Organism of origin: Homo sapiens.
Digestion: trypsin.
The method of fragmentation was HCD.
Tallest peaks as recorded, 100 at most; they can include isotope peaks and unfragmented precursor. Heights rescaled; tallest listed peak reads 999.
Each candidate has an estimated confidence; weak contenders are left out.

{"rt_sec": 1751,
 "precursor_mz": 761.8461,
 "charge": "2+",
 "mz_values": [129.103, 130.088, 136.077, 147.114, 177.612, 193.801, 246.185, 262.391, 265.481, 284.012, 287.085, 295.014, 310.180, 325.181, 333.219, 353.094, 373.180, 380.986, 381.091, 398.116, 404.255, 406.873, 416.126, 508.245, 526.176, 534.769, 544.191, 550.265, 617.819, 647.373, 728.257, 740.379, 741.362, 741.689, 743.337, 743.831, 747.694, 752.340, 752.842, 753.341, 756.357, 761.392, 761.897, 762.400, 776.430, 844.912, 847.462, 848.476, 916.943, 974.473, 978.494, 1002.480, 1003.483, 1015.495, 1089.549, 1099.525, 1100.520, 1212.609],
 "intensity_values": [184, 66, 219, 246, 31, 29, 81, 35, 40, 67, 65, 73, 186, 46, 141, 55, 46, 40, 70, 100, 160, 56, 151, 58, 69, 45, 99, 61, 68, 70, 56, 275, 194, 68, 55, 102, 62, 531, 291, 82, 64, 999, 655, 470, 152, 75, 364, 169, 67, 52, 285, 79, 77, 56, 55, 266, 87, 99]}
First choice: C[Carbamidomethyl]QQQMAEDKASVK - very likely
PTMs: carbamidomethylation on C1
Molecular formula: C60H103N19O23S2
Calculated mass: 1521.6916 Da
Explained intensity: 22%
Bond coverage: 9 of 12
From protein: NF-kappa-B essential modulator (IKBKG, Q9Y6K9)
Location: 131-143
Species: Homo sapiens
Order not shown by the fragments: C1-Q2, D8-K9
Matched peaks: 129.103 y1-H2O, 130.088 y1-NH3, 147.114 y1, 246.185 y2, 333.219 y3, 404.255 y4, 617.819 y11^2, 647.373 y6, 776.430 y7, 847.462 y8, 978.494 y9, 1089.549 y10-NH3